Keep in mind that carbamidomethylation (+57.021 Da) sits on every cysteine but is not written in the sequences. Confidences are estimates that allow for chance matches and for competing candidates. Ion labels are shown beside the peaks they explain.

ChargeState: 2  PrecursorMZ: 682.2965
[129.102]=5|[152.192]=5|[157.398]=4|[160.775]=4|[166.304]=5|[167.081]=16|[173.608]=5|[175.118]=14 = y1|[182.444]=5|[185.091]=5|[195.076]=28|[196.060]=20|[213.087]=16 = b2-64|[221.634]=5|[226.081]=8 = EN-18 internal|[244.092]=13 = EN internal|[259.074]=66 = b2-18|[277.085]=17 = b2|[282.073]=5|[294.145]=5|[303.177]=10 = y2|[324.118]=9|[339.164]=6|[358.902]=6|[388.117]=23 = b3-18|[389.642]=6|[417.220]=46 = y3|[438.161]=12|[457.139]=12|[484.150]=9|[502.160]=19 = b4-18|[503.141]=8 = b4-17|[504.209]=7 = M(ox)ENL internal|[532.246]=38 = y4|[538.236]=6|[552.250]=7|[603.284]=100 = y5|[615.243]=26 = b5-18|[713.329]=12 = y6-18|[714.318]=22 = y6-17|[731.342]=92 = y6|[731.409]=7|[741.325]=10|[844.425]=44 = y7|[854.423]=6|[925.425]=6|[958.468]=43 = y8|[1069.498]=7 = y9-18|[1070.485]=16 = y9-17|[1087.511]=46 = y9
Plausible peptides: {"EM(ox)ENLQADNQR": "99%"}
Mods: oxidation on M2
Chemical formula: C52H86N18O23S
Bonds covered: 9 of 10
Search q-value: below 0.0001
Protein: ATP synthase subunit b (atpF, A5FL32)
Species: Flavobacterium johnsoniae
Order not fixed by the main ion series: E1-M2

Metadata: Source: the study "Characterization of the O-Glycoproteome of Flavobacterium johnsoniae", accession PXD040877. The analysed material came from Flavobacterium johnsoniae UW101. Digestion was done with trypsin. Recorded on Orbitrap Fusion Lumos.